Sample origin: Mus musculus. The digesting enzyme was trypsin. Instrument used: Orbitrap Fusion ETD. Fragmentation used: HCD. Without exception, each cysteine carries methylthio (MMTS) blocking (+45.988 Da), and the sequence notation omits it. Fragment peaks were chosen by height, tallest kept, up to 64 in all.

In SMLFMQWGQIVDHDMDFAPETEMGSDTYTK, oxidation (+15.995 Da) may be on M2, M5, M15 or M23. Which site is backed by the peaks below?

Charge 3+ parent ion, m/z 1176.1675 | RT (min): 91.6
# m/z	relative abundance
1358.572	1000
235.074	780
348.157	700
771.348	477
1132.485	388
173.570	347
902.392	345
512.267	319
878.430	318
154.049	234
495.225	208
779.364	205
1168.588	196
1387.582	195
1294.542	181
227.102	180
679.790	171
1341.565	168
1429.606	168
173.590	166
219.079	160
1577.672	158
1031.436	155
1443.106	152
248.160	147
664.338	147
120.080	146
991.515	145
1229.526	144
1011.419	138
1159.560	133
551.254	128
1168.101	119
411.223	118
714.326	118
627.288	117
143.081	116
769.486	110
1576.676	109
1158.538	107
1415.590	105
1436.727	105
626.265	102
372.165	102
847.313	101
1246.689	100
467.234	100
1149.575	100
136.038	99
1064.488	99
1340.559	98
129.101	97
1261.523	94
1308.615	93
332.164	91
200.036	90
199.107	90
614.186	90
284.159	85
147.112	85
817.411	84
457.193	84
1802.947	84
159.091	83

Answer: M2 (SM(+15.99)LFMQWGQIVDHDMDFAPETEMGSDTYTK). Putting the modification on M2 matches b2+ at 235.074, b3+ at 348.157 and b4+ at 495.225; putting it on M5 does not. b2+ at 235.074, b3+ at 348.157 and b4+ at 495.225 will fit M2 but will not fit M15. Checked against b2+ at 235.074, b3+ at 348.157 and y12+ at 1358.572: M2 fits, no fit for M23.

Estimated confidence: 0.98
Marked peaks:
- immonium F, 120.08
- y1-H2O+, 129.10
- y1+, 147.11
- immonium W, 159.09
- internal PE-CO, 199.11
- internal PE, 227.10
- b2+, 235.07
- y2+, 248.16
- b3-CH4SO+, 284.16
- b3+, 348.16
- internal QWG, 372.17
- y3+, 411.22
- internal PETE, 457.19
- a4+, 467.23
- b4+, 495.23
- y4+, 512.27
- b5+, 626.27
- y12++, 679.79
- y6+, 714.33
- y7+, 771.35
- y8+, 902.39
- y9+, 1031.44
- y10+, 1132.49
- y11+, 1261.52
- y12-H2O+, 1340.56
- y12+, 1358.57
- y13+, 1429.61
- y14+, 1576.68
- y14+ 13C, 1577.67